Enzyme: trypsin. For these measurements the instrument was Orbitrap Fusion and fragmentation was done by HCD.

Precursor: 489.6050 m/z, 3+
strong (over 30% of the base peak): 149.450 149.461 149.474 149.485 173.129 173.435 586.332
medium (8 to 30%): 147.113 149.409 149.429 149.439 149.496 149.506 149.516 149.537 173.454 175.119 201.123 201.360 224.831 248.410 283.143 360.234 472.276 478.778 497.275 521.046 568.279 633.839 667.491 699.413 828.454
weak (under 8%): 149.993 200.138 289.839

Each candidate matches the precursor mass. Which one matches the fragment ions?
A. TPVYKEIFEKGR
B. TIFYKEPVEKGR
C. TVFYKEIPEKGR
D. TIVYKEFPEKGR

Option C. Matched b and y ion counts: 2 for A, 2 for B, 8 for C and 3 for D.

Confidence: very high, 99%
Annotated peaks:
a2: 173.129
y1: 175.119
b2: 201.123
y3: 360.234
y8^2: 478.778
int. FYKE: 568.279
y5: 586.332
y10^2: 633.839
y6: 699.413
y7: 828.454